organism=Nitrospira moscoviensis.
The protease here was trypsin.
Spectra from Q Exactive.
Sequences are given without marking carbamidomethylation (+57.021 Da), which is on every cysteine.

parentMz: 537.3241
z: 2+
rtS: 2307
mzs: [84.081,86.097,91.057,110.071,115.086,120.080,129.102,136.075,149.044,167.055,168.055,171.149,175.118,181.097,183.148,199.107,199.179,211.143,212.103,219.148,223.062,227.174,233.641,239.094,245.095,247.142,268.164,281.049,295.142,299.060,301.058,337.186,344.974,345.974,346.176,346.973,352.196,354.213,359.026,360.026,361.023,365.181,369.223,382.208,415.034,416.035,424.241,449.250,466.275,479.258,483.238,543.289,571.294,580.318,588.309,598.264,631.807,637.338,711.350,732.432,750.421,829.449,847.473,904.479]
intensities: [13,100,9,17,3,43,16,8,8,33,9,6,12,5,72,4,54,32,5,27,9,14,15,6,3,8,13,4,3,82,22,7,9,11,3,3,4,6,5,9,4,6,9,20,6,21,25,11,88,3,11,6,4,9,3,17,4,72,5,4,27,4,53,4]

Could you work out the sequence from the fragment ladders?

Precursor m/z 537.3241, charge 2+, neutral mass 1072.634 Da.

y series (read from the C-terminus; start 19.018, water plus a proton):
y1 175.118: +156.100 = R
y3 369.223: +194.105 = a gap consistent with P + P
y4 466.275: +97.052 = P
y5 580.318: +114.043 = N
y6 637.338: +57.020 = G
y7 750.421: +113.083 = L/I
y8 847.473: +97.052 = P
MH+ - last y ion: 226.17 = a gap consistent with L/I + L/I

Together the steps give (226.17 Da)PLGNP(194.105 Da)R, with each open stretch written as its mass. L stands for leucine or isoleucine, which have the same mass.

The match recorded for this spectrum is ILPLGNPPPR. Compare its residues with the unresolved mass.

226.17 Da is IL, whose residues add up to 226.168.
194.105 Da is PP, whose residues add up to 194.106.
Peptide mass: 1072.639 Da (calculated).

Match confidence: 0.99
Peak assignments: immonium L/I (86.097), y1 (175.118), LP-CO internal (183.148), a2 (199.179), LP internal (211.143), NP internal (212.103), b2 (227.174), PLG internal (268.164), y3-NH3 (352.196), y3 (369.223), PLGN internal (382.208), y8++ (424.241), y4-NH3 (449.250), y4 (466.275), PLGNP internal (479.258), y5 (580.318), y6 (637.338), y7 (750.421), y8 (847.473)